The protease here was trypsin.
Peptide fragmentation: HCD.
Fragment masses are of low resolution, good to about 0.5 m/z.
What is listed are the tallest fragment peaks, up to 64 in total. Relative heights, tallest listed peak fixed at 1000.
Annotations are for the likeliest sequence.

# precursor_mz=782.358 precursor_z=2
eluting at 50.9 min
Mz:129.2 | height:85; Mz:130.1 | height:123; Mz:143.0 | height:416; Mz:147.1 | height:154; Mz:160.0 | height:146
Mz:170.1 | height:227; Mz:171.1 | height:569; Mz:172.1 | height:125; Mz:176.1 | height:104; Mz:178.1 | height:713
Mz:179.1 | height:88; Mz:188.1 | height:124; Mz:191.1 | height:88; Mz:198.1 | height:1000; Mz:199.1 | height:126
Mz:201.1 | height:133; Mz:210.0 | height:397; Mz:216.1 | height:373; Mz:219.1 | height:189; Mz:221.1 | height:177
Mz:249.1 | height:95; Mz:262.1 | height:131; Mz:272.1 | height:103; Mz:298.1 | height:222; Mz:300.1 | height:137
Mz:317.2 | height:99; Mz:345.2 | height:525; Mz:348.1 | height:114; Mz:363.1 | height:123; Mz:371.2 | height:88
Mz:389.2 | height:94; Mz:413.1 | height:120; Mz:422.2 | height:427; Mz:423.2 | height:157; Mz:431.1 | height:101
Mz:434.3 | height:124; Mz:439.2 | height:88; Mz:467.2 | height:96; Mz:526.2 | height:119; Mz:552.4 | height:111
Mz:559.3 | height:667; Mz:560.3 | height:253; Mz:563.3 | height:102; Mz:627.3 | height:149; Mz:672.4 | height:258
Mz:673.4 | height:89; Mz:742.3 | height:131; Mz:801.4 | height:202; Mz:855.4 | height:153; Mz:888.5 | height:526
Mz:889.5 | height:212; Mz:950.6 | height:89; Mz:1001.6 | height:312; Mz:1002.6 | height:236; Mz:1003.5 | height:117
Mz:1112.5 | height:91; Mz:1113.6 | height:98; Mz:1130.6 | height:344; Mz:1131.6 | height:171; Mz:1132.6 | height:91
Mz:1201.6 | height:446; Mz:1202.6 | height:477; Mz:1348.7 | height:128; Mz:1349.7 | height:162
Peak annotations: y1 at 147.1 | y2 at 262.1 | y3 at 422.2 | y4 at 559.3 | y5 at 672.4 | y6 at 801.4 | y7 at 888.5 | y8 at 1001.6 | y9 at 1130.6 | y10 at 1201.6 | y11 at 1348.7 | b2 at 216.1 | b3 at 363.1 | b4 at 434.3 | b5 at 563.3 | y1-H2O at 129.2 | y9-H2O at 1112.5 | y9-NH3 at 1113.6 | b2-H2O at 198.1 | b3-H2O at 345.2 | a2 at 188.1 | y3 iso1 at 423.2 | y4 iso1 at 560.3 | y5 iso1 at 673.4 | y7 iso1 at 889.5 | y8 iso1 at 1002.6 | y9 iso1 at 1131.6
Proposed sequence: (cam)-GTFAELSELHC(cam)DK 0.70 or none of these 0.30
Precursor neutral mass: 1562.701 Da